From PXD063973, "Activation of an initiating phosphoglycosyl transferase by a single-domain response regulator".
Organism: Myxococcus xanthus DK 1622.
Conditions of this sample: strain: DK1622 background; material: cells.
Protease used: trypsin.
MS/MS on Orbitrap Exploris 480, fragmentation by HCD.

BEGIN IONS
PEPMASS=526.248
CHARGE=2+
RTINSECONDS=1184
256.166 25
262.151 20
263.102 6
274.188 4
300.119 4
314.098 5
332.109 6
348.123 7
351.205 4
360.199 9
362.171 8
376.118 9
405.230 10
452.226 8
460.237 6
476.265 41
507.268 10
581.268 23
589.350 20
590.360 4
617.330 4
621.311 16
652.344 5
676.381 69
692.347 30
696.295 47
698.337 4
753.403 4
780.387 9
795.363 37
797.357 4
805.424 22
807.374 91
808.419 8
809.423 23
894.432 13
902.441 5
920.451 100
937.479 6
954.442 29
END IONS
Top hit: MN[Deamidated]ESIAMVR (0.99)
Formula: C42H74N12O15S2 | Intensity explained: 39% | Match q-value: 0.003 | Organism: Myxococcus xanthus | Precursor neutral mass: 1050.481 Da
Peak labels: y2 at 274.188, internal N[Deamidated]ES-18 at 314.098, internal N[Deamidated]ES at 332.109, a3 at 348.123, b3 at 376.118, y3 at 405.230, y4 at 476.265, y5 at 589.350, y6 at 676.381, y7 at 805.424, y8-18 at 902.441, y8 at 920.451